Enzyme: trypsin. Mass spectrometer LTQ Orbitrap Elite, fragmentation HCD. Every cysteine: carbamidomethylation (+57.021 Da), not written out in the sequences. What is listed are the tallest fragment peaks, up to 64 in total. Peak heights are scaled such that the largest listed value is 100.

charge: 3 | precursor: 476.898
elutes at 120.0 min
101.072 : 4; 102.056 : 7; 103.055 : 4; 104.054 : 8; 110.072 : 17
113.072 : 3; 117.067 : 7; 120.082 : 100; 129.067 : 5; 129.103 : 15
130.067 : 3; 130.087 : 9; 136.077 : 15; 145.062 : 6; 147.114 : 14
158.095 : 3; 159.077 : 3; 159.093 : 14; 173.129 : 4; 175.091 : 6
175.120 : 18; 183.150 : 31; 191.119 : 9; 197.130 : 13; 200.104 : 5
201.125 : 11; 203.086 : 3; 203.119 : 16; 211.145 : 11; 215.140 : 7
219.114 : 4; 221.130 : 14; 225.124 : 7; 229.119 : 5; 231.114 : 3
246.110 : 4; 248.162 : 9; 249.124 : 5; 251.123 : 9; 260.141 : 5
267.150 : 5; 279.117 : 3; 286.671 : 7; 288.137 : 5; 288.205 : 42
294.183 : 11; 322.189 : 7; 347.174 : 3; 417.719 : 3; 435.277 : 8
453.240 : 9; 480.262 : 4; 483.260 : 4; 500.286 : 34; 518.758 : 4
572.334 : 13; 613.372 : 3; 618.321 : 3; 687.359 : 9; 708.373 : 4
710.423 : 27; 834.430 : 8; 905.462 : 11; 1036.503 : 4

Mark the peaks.
y1 +R 175.120, y2 +F 322.189, y3 +L 435.277, y4 +H 572.334, y4++ 286.671, y5 +D 687.359, y6 +F 834.430, y6++ 417.719, y7 +A 905.462, y7++ 453.240, y8 +M 1036.503, y8++ 518.758, b2 +SG 145.062, b3 +T 246.110, y1-NH3 158.095, a2 117.067, imm(M) 104.054, imm(H) 110.072, imm(F) 120.082

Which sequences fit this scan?
SGTFMAFDHLFR (very strong)

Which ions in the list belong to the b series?
b2 and b3.

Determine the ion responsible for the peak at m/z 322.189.
The peak at m/z 322.189 is the ion y2, which here means the last 2 residues (FR), charge 1+.

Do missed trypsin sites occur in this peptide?
Count: 0.